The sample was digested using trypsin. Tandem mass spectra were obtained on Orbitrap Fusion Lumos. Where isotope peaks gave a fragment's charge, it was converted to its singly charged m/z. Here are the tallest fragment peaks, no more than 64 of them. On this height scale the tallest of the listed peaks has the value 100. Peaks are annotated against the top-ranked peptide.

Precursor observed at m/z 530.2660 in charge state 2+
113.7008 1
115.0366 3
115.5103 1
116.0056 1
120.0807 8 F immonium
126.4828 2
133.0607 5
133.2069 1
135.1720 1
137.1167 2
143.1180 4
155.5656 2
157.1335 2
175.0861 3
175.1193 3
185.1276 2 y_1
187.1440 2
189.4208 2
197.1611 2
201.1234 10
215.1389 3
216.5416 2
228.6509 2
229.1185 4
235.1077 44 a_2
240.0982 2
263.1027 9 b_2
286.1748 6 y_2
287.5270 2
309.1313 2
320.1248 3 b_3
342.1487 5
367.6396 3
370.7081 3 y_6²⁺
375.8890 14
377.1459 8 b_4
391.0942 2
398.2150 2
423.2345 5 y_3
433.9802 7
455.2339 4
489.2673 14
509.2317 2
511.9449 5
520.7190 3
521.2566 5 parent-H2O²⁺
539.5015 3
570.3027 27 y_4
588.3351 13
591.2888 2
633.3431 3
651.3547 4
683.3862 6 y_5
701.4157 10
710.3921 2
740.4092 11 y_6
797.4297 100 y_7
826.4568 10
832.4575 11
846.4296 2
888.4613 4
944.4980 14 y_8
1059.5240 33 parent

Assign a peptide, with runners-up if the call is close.
DFGGIFHTR(+10)
Probability correct: 99%

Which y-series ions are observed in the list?
y1, y2, y3, y4, y5, y6, y7 and y8.